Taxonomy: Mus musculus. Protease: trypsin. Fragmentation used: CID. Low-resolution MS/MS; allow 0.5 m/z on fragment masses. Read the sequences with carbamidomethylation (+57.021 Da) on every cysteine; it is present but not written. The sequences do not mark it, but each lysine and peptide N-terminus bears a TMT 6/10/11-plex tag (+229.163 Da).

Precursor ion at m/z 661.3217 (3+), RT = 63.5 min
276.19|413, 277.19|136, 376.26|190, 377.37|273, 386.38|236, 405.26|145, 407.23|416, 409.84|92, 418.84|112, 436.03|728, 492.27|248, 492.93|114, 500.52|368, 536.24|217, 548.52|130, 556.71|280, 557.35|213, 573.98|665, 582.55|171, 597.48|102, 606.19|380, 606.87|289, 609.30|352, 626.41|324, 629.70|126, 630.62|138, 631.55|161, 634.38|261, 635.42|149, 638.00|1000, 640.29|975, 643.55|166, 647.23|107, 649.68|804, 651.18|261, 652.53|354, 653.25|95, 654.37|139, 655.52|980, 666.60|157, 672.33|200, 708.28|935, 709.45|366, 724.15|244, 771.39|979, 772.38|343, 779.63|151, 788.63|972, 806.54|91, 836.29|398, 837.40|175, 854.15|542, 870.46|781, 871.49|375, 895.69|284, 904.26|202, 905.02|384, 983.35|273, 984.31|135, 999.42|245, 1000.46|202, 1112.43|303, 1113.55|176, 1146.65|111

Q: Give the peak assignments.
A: y2 = 276.19 | y3 = 407.23 | y4 = 536.24 | y5 = 651.18 | y6 = 708.28 | y7 = 836.29 | y7++ = 418.84 | y8 = 983.35 | y8++ = 492.27 | y9 = 1112.43 | y9++ = 556.71 | y10++ = 606.19 | b5 = 672.33 | b6 = 771.39 | b7 = 870.46 | b8 = 999.42 | b8++ = 500.52 | b9 = 1146.65 | b9++ = 573.98 | b10++ = 638.00 | b11++ = 666.60 | b12++ = 724.15 | b13++ = 788.63 | b14++ = 854.15 | b15++ = 904.26 | b5-H2O = 654.37 | p-H2O+++ = 655.52 | y6 isotope = 709.45 | b6 isotope = 772.38 | y7 isotope = 837.40 | b7 isotope = 871.49 | y8 isotope = 984.31 | y9 isotope = 1113.55

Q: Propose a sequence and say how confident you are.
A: IQGGSVVEM[Oxidation]QGDEMTR
P(correct): 99%
Alternative assignments: none found

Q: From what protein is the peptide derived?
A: Isocitrate dehydrogenase [NADP] cytoplasmic (Idh1, O88844), residues 5 to 20.

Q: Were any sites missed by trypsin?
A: None.

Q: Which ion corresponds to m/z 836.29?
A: What appears at m/z 836.29 is y7, namely the last 7 residues (QGDEMTR), charge 1+.